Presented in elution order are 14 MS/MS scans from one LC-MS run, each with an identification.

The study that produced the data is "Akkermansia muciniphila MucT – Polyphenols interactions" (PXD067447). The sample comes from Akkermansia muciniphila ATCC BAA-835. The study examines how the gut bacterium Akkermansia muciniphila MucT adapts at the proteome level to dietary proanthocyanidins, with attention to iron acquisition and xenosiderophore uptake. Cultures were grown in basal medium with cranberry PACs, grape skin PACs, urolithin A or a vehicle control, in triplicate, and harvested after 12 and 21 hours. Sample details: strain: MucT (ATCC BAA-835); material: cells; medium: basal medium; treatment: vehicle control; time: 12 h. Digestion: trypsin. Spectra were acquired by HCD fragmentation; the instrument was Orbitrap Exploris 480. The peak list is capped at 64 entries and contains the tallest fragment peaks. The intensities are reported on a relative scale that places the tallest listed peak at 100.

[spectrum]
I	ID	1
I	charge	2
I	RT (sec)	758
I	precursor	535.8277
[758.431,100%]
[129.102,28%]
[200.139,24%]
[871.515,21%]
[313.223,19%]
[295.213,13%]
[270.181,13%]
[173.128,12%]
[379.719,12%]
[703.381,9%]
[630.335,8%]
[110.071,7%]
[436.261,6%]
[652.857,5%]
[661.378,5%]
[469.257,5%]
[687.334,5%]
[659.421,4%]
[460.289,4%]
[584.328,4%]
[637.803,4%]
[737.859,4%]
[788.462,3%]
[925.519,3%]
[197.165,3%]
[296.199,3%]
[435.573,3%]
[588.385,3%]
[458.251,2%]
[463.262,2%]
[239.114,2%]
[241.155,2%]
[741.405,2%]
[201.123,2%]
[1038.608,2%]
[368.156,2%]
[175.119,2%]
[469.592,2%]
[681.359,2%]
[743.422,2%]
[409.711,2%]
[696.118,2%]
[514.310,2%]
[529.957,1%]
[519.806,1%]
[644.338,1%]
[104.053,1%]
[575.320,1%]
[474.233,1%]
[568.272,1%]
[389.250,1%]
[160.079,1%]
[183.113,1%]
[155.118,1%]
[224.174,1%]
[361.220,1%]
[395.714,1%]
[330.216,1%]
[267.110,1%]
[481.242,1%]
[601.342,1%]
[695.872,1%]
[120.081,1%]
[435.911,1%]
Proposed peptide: AKLPGFRPGK (0.90)
Precursor mass error: +1.1 ppm | Explained intensity: 62% | From protein: Trigger factor (tig, B2UQZ3)
Labelled peaks: y6 (661.378) | y7 (758.431) | y7^2+ (379.719) | y8 (871.515) | y8^2+ (436.261) | b2 (200.139) | b3 (313.223) | y1-H2O (129.102) | y7-NH3 (741.405) | b2-NH3 (183.113) | b3-H2O (295.213) | b3-NH3 (296.199) | internal PGFR (458.251) | immonium F (120.081)
Probable second peptide in the scan: SITHELHEAKAITR, charge 3, m/z 535.96; its peaks: y1 (175.119) | b2 (201.123) | y3 (389.250) | y4 (460.289) | b5 (568.272) | y5 (588.385) | y6 (659.421) | b6 (681.359) | y7 (788.462) | y8 (925.519) | y9 (1038.608)

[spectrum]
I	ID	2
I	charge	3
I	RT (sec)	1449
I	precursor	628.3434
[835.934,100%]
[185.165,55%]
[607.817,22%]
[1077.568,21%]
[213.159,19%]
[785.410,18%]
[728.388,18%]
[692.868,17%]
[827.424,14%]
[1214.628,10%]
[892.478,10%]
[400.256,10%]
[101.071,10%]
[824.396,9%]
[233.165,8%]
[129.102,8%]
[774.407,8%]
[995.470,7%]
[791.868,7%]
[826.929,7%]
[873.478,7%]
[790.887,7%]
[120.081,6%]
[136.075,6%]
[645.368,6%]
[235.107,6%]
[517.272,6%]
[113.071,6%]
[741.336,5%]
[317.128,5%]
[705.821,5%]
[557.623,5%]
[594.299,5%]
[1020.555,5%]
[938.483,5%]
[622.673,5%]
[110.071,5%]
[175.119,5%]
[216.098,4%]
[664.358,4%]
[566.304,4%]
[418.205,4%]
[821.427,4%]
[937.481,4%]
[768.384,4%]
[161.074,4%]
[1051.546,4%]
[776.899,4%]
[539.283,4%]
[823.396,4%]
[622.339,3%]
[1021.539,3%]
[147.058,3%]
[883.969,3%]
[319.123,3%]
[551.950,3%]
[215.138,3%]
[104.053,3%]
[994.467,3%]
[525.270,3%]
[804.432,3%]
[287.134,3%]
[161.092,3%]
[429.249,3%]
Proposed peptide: VITNAGLHGFVEKVNER (0.99)
Precursor mass error: +1.2 ppm | Explained intensity: 71% | From protein: Sec translocon accessory complex subunit YajC (Amuc_0275, B2UMR1)
Labelled peaks: y1 (175.119) | y3 (418.205) | y4 (517.272) | y5 (645.368) | y6 (774.407) | y7 (873.478) | y8 (1020.555) | y9 (1077.568) | y9^2+ (539.283) | y10 (1214.628) | y10^2+ (607.817) | y11^2+ (664.358) | y12^2+ (692.868) | y13^2+ (728.388) | y14^2+ (785.410) | y15^2+ (835.934) | y15^3+ (557.623) | y16^2+ (892.478) | b2 (213.159) | y2-NH3 (287.134) | y14-NH3^2+ (776.899) | y15-H2O^2+ (826.929) | y15-NH3^2+ (827.424) | y16-NH3^2+ (883.969) | a2 (185.165) | precursor-H2O^3+ (622.339) | precursor-NH3^3+ (622.673) | internal IT (215.138) | internal TN (216.098) | immonium H (110.071) | immonium F (120.081)

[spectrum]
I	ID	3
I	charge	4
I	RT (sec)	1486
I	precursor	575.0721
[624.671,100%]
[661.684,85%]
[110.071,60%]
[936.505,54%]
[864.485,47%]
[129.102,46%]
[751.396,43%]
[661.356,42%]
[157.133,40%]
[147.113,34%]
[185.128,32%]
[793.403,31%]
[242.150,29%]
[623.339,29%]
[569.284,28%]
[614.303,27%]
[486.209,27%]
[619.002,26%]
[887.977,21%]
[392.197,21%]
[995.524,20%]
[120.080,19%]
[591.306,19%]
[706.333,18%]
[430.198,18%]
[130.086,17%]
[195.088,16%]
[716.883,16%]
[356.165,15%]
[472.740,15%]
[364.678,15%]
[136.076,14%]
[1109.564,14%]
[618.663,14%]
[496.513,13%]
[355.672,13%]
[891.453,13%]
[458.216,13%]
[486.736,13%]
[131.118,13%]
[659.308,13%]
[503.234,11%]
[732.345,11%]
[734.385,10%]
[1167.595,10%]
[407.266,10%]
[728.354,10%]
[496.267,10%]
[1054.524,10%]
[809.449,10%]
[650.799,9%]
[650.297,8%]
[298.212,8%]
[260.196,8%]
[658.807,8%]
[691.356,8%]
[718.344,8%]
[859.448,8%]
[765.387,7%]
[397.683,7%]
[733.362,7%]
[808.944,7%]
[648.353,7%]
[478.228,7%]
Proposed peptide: ALIQPGTLAHKLYGKDSVTER (0.99)
Precursor mass error: +2.3 ppm | Explained intensity: 33% | From protein: CTP synthase (pyrG, B2ULX0)
Labelled peaks: y5 (591.306) | y6 (706.333) | y8 (891.453) | y9 (1054.524) | y10 (1167.595) | y11^2+ (648.353) | y12^2+ (716.883) | y14^2+ (808.944) | y16^2+ (887.977) | y17^2+ (936.505) | y17^3+ (624.671) | b2 (185.128) | b3 (298.212) | a2 (157.133) | immonium H (110.071) | immonium Y (136.076) | y14^2+ 13C (809.449)
Probable second peptide in the scan: HGAGYKNMLQSEFIK, charge 3, m/z 574.96; its peaks: y1 (147.113) | b2 (195.088) | y2 (260.196) | y3 (407.266) | b5 (486.209) | b6 (614.303) | y5 (623.339) | y6 (751.396) | y7 (864.485) | y8 (995.524) | y9 (1109.564)

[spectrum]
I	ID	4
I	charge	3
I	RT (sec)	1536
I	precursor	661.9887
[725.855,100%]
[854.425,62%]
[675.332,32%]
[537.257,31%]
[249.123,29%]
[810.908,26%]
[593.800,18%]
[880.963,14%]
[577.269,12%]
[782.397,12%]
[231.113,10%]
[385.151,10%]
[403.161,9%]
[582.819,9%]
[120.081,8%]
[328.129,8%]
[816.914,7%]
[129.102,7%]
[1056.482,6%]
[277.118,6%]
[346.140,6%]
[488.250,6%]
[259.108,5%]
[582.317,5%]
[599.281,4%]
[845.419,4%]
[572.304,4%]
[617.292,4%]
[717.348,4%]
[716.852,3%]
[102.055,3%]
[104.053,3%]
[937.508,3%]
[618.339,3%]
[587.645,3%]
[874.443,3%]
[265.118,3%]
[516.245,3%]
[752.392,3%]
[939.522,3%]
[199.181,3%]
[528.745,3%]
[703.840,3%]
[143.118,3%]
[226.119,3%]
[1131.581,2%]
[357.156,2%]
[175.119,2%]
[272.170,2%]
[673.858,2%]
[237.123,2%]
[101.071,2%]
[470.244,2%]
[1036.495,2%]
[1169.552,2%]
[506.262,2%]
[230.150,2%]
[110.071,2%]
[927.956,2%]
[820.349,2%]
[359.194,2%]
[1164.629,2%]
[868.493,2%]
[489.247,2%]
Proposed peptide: EFSGITYLPRQDGSSNGR (0.99)
Precursor mass error: -0.2 ppm | Explained intensity: 74% | From protein: beta-galactosidase (Amuc_0824, B2UQC2)
Labelled peaks: y1 (175.119) | y6 (577.269) | y8 (820.349) | y10^2+ (537.257) | y11^2+ (593.800) | y12^2+ (675.332) | y13^2+ (725.855) | y14^2+ (782.397) | y15^2+ (810.908) | y16^2+ (854.425) | y17^2+ (927.956) | b2 (277.118) | y10-NH3 (1056.482) | y10-NH3^2+ (528.745) | y13-H2O^2+ (716.852) | y13-NH3^2+ (717.348) | y16-H2O^2+ (845.419) | b2-H2O (259.108) | b3-H2O (346.140) | b4-H2O (403.161) | b5-H2O (516.245) | b6-H2O (617.292) | a1 (102.055) | a2 (249.123) | internal TY-CO (237.123) | internal TY (265.118) | internal SGIT (359.194) | immonium Q (101.071) | immonium F (120.081)

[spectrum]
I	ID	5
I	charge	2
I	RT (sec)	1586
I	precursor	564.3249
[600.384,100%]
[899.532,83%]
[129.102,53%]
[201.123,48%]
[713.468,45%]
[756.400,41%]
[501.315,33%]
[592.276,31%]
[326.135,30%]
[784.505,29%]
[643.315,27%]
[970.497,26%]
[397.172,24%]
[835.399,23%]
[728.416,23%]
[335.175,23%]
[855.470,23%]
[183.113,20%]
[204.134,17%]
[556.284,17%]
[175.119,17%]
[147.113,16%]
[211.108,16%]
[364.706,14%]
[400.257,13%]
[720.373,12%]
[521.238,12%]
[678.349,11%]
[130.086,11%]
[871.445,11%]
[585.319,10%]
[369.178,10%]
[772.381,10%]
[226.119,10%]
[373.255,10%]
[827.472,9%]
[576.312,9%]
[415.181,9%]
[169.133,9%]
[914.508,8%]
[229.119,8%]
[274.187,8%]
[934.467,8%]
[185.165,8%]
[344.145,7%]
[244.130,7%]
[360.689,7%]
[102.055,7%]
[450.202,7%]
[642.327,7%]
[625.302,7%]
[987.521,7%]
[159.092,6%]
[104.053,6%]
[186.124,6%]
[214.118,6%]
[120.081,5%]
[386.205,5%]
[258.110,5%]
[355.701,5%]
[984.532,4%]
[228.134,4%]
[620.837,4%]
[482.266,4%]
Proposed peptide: EVDAIVQVVR (0.99)
Precursor mass error: +0.6 ppm | Explained intensity: 44% | From protein: Ribosome-binding ATPase YchF (ychF, B2UNH1)
Labelled peaks: y1 (175.119) | y2 (274.187) | y3 (373.255) | y4 (501.315) | y5 (600.384) | y6 (713.468) | y7 (784.505) | y8 (899.532) | b2 (229.119) | b3 (344.145) | b4 (415.181) | b2-H2O (211.108) | b3-H2O (326.135) | b4-H2O (397.172) | a1 (102.055) | a2 (201.123) | internal VQ (228.134)
Probable second peptide in the scan: GNRLDSLVDKAADMGK, charge 3, m/z 563.96; its peaks: y1 (147.113) | y2 (204.134) | y3 (335.175) | y4 (450.202) | y5 (521.238) | b5 (556.284) | y6 (592.276) | b6 (643.315) | y7 (720.373) | b7 (756.400) | y8 (835.399) | b8 (855.470) | y9 (934.467) | b9 (970.497)

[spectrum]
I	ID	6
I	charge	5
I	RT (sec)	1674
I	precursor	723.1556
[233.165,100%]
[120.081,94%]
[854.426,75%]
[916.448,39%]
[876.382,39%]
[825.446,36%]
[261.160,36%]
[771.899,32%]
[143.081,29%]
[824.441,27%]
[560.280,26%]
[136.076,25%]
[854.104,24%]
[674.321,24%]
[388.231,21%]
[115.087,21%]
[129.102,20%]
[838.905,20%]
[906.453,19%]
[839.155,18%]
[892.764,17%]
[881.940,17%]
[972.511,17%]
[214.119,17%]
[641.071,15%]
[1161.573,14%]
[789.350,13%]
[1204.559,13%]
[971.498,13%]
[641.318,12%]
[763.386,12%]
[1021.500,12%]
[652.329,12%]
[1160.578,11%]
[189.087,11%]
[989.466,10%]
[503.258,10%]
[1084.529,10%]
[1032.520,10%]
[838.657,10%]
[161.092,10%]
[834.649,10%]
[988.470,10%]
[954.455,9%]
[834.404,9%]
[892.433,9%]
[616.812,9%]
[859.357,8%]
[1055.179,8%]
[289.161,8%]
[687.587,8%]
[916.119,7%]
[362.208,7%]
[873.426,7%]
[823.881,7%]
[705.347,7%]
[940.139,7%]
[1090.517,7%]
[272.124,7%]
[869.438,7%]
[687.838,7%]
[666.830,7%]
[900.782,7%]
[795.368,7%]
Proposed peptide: FLTSTTDEPGKAHYGMIGYPLKNTLSDNGDVNR (0.99)
Precursor mass error: +1.5 ppm | Explained intensity: 56% | From protein: Nucleotidyl transferase domain-containing protein (Amuc_0031, B2UL89)
Labelled peaks: y2 (289.161) | y3 (388.231) | y4 (503.258) | y5 (560.280) | y6 (674.321) | y7 (789.350) | y8 (876.382) | y9 (989.466) | y10 (1090.517) | y11 (1204.559) | y12^2+ (666.830) | y14^2+ (771.899) | y16^2+ (881.940) | y19^2+ (1032.520) | y25^3+ (906.453) | y28^3+ (1021.500) | y29^3+ (1055.179) | b2 (261.160) | b3 (362.208) | y8-NH3 (859.357) | y14-NH3^2+ (763.386) | y16-NH3^2+ (873.426) | b17-H2O^2+ (916.448) | a2 (233.165) | internal TS-CO (161.092) | internal TS (189.087) | internal VN (214.119) | internal GDV (272.124) | immonium F (120.081) | immonium Y (136.076)

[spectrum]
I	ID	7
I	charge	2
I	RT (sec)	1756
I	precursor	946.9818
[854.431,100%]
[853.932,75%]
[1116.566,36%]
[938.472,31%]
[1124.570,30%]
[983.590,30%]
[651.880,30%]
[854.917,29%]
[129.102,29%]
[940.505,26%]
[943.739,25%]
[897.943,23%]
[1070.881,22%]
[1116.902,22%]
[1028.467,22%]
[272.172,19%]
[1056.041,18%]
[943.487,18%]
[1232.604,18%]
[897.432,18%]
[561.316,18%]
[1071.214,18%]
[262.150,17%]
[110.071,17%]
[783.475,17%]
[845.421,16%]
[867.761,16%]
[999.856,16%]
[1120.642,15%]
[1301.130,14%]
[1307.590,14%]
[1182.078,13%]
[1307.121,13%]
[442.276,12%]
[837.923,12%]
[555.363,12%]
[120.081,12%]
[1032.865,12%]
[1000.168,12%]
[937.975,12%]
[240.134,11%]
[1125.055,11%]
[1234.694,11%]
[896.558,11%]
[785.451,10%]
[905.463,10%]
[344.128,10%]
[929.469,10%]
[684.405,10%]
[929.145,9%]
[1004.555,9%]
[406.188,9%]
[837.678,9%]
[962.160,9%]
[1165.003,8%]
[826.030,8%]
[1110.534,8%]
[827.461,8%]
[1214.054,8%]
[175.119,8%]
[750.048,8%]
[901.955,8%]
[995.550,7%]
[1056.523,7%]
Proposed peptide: VSPMDENHSIVEIAVPR (0.99)
Precursor mass error: +1.5 ppm | Explained intensity: 36% | From protein: TrkA-N domain protein (Amuc_0807, B2UQA5)
Labelled peaks: y1 (175.119) | y2 (272.172) | y4 (442.276) | y5 (555.363) | y6 (684.405) | y7 (783.475) | y8 (896.558) | y9 (983.590) | y10 (1120.642) | y11 (1234.694) | y15^2+ (853.932) | y15-NH3^2+ (845.421) | precursor-H2O^2+ (937.975) | precursor-NH3^2+ (938.472) | internal PMD (344.128) | immonium H (110.071) | y15^2+ 13C (854.431)

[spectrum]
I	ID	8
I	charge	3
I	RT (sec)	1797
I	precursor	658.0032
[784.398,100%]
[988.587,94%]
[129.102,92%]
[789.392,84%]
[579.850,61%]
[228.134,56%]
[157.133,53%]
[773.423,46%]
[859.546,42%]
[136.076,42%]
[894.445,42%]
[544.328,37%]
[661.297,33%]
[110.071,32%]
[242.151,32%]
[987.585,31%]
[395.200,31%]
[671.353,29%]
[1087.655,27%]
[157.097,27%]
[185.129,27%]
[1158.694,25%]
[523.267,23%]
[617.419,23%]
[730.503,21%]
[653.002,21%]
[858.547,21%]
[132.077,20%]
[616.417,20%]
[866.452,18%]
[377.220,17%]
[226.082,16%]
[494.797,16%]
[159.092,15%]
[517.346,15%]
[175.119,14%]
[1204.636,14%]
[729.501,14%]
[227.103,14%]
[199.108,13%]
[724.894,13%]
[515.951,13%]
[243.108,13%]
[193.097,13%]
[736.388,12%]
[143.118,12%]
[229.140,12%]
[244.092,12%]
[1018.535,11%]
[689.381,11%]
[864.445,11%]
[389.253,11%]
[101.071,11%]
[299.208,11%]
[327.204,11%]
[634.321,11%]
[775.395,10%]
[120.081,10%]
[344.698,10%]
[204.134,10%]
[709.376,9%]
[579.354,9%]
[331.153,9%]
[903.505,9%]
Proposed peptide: ALGYPEHSVDAIREMVGK (0.90)
Precursor mass error: -0.3 ppm | Explained intensity: 32% | From protein: phosphoglycolate phosphatase (Amuc_0179, B2ULX9)
Labelled peaks: y2 (204.134) | y8 (903.505) | y9 (1018.535) | y11 (1204.636) | y12^2+ (671.353) | y14^2+ (784.398) | y16^2+ (894.445) | y17^3+ (634.321) | b2 (185.129) | b3 (242.151) | y1-H2O (129.102) | y14-H2O^2+ (775.395) | a2 (157.133) | immonium H (110.071) | immonium Y (136.076)
Probable second peptide in the scan: GVAVEEIVKLTR, charge 2, m/z 657.39; its peaks: b2 (157.097) | y1 (175.119) | b3 (228.134) | b4 (327.204) | y3 (389.253) | y4 (517.346) | y5 (616.417) | y6 (729.501) | y8 (987.585)

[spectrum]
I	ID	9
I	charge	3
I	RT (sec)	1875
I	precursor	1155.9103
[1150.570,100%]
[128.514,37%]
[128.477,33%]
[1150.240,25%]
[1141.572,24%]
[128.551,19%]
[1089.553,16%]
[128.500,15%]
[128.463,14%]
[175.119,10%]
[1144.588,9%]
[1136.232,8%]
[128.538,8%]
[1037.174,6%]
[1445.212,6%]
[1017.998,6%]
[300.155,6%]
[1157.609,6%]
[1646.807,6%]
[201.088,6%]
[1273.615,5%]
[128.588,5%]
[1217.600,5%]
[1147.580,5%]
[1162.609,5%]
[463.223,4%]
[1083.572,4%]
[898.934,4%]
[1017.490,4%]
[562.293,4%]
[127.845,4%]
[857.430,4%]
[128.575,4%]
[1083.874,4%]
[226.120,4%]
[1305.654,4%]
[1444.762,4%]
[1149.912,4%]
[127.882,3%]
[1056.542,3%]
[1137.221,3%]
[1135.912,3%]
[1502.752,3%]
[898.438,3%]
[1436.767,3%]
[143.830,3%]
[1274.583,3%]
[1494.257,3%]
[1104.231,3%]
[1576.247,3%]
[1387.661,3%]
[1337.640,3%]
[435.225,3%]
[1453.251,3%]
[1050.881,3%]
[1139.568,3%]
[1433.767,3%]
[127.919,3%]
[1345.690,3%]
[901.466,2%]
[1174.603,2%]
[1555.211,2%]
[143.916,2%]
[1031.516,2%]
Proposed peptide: AEVYVLTKEEGGRHTPFFNNYRPQFYFR (0.90)
Precursor mass error: +1.0 ppm | Explained intensity: 41% | From protein: Elongation factor Tu (tuf, B2UQY9)
Labelled peaks: y1 (175.119) | y6 (857.430) | y13^2+ (898.438) | y15^2+ (1017.490) | b2 (201.088) | b3 (300.155) | b4 (463.223) | b5 (562.293) | b10 (1162.609) | b18^2+ (1031.516) | y9-NH3 (1273.615) | y10-NH3 (1387.661) | b10-H2O (1144.588) | a4 (435.225) | precursor-H2O^3+ (1149.912) | precursor-NH3^3+ (1150.240) | y13^2+ 13C (898.934) | y15^2+ 13C (1017.998) | precursor-NH3^3+ 13C (1150.570)

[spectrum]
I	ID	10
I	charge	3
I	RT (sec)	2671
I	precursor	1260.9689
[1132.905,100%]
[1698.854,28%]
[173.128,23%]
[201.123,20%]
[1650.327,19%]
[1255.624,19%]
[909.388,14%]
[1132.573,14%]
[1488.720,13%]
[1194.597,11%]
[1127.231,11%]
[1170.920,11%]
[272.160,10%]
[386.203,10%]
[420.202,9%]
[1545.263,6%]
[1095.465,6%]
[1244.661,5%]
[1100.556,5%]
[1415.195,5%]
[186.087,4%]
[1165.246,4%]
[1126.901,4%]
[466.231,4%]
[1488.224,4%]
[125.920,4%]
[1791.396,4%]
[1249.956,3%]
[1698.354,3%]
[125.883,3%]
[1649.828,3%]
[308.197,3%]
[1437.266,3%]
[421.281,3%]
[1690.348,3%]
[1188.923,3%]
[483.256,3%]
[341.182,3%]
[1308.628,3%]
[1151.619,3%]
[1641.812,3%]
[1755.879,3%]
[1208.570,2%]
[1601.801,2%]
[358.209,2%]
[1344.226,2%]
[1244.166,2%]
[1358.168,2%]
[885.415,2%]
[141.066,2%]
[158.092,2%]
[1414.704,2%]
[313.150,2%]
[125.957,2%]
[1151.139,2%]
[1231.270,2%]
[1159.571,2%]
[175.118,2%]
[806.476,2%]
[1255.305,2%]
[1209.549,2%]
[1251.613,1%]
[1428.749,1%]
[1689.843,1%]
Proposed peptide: TVANPPLIFNVNWFRKDKNGNFIWPGYGDNMR (0.90)
Precursor mass error: +1.7 ppm | Explained intensity: 28% | From protein: Phosphoenolpyruvate carboxykinase [GTP] (pckG, B2URF0)
Labelled peaks: y1 (175.118) | y3 (420.202) | y8 (909.388) | y9 (1095.465) | y24^2+ (1488.224) | y27^2+ (1649.828) | y28^2+ (1698.354) | b2 (201.123) | b3 (272.160) | b4 (386.203) | b5 (483.256) | b8 (806.476) | y1-NH3 (158.092) | y28-NH3^2+ (1689.843) | b5-NH3 (466.231) | a2 (173.128) | a4 (358.209) | internal PPL (308.197) | internal PPLI (421.281) | y28-NH3^2+ 13C (1690.348)

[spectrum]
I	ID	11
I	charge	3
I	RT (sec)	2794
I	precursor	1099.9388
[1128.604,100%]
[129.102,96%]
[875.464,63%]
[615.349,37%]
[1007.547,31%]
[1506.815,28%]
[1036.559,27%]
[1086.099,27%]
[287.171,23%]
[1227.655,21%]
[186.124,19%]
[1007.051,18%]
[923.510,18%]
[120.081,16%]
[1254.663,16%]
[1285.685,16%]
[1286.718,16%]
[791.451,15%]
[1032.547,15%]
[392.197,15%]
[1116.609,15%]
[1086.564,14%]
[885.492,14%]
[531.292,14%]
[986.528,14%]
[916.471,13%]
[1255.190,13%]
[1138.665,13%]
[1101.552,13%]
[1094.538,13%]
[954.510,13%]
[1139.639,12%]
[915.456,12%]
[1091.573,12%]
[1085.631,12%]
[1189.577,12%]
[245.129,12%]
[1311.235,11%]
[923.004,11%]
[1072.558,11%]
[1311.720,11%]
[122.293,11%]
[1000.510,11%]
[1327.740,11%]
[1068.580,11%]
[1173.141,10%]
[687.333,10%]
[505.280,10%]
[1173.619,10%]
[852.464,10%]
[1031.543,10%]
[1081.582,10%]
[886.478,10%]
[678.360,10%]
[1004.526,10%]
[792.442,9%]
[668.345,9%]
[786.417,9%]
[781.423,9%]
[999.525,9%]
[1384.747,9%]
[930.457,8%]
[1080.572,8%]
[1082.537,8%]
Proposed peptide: TGKPFFLYLAFPAPHGNLVVPGVPYPSGGGLK (0.90)
Precursor mass error: +5.9 ppm | Explained intensity: 52% | From protein: Sulfatase (Amuc_0451, B2UNH7)
Labelled peaks: y7 (615.349) | y9 (875.464) | y11 (1031.543) | y12 (1128.604) | y13 (1227.655) | y19^2+ (923.004) | y21^2+ (1007.051) | y22^2+ (1080.572) | b3 (287.171) | b5 (531.292) | b6 (678.360) | b7 (791.451) | b8 (954.510) | b11 (1285.685) | b18^2+ (986.528) | y1-H2O (129.102) | internal PFF (392.197) | internal PFFL (505.280) | internal PFFLY (668.345) | internal PFFLYL (781.423) | immonium F (120.081) | y19^2+ 13C (923.510) | y21^2+ 13C (1007.547)

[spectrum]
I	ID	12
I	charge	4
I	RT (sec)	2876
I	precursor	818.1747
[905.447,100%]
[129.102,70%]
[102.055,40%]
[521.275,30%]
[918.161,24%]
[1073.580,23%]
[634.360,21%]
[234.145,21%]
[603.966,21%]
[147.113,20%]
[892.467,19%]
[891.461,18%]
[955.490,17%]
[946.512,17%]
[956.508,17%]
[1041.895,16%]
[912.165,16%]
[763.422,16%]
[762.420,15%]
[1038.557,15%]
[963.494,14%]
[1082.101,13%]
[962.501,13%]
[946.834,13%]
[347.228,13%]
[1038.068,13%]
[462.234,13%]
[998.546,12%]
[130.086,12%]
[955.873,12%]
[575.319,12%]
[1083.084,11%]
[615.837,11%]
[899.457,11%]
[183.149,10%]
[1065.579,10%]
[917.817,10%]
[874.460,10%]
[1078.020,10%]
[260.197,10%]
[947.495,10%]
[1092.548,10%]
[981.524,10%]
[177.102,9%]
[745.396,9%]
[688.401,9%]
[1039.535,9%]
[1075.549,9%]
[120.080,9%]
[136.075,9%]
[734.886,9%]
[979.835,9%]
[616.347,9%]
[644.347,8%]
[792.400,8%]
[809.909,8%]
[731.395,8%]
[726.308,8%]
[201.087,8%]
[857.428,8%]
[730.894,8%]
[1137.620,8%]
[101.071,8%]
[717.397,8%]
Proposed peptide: GFKEILEGKLDMVPEDAFFMRGGIDDVLK (0.90)
Precursor mass error: +5.6 ppm | Explained intensity: 41% | From protein: ATP synthase subunit beta (atpD, B2UNX4)
Labelled peaks: y1 (147.113) | y2 (260.197) | y13^2+ (734.886) | y14^2+ (792.400) | y16^2+ (905.447) | y16^3+ (603.966) | y19^2+ (1078.020) | y26^3+ (979.835) | b4 (462.234) | b5 (575.319) | b6 (688.401) | b8 (874.460) | b11^2+ (615.837) | b13^2+ (730.894) | y1-H2O (129.102) | y1-NH3 (130.086) | b8-NH3 (857.428) | a2 (177.102) | immonium E (102.055) | immonium F (120.080) | b13^2+ 13C (731.395)

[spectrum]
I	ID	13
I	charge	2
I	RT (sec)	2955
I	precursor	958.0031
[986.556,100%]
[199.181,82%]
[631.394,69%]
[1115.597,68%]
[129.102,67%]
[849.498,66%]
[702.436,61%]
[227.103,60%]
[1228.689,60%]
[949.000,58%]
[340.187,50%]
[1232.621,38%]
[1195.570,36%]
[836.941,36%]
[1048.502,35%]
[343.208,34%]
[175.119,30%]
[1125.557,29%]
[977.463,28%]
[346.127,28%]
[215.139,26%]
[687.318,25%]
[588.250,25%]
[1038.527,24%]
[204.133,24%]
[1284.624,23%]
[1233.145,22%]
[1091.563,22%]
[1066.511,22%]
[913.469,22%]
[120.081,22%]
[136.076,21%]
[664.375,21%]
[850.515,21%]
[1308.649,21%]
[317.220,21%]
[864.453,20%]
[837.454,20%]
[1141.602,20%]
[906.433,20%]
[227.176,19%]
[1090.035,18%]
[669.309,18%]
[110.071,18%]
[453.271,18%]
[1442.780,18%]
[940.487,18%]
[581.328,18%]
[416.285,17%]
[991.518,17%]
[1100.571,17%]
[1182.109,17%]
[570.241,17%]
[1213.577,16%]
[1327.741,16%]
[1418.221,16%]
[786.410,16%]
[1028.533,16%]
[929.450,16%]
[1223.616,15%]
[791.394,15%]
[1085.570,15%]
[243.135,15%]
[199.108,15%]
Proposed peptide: EITEDVLEHFAPVIFR (0.99)
Precursor mass error: +1.5 ppm | Explained intensity: 51% | From protein: Ornithine carbamoyltransferase (arcB, B2UML6)
Labelled peaks: y1 (175.119) | y5 (631.394) | y6 (702.436) | y7 (849.498) | y8 (986.556) | y9 (1115.597) | y10 (1228.689) | y11 (1327.741) | y11^2+ (664.375) | y12 (1442.780) | y13^2+ (786.410) | y14^2+ (836.941) | b2 (243.135) | b5 (588.250) | b6 (687.318) | b8 (929.450) | b9 (1066.511) | b10 (1213.577) | b11 (1284.624) | b5-H2O (570.241) | b6-H2O (669.309) | b9-H2O (1048.502) | b10-H2O (1195.570) | a2 (215.139) | precursor-H2O^2+ (949.000) | internal TED (346.127) | immonium H (110.071) | immonium F (120.081)

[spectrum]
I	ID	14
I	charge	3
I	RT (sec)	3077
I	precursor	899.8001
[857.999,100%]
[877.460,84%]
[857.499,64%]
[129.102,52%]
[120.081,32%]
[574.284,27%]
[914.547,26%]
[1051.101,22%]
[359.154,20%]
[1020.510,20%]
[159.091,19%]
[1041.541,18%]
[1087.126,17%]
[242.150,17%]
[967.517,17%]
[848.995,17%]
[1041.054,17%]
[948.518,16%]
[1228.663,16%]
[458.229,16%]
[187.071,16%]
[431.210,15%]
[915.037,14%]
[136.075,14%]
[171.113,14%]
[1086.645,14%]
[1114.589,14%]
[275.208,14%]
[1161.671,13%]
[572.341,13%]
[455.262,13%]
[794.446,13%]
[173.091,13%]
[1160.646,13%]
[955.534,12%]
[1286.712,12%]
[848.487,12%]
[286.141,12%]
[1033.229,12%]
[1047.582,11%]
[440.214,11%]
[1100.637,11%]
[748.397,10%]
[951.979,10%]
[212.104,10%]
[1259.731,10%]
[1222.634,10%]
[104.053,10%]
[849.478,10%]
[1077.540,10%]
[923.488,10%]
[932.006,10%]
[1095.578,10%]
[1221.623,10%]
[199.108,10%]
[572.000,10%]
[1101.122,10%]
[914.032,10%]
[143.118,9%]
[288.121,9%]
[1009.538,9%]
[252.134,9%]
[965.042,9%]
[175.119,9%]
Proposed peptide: EAPTAFFASFSDLQSALKVLPENSK (0.90)
Precursor mass error: +3.2 ppm | Explained intensity: 19% | From protein: beta-galactosidase (Amuc_0824, B2UQC2)
Labelled peaks: y5 (574.284) | y8 (914.547) | y17^2+ (932.006) | y18^2+ (967.517) | y19^2+ (1041.054) | y20^2+ (1114.589) | y1-H2O (129.102) | y17-NH3^2+ (923.488) | a2 (173.091) | immonium F (120.081)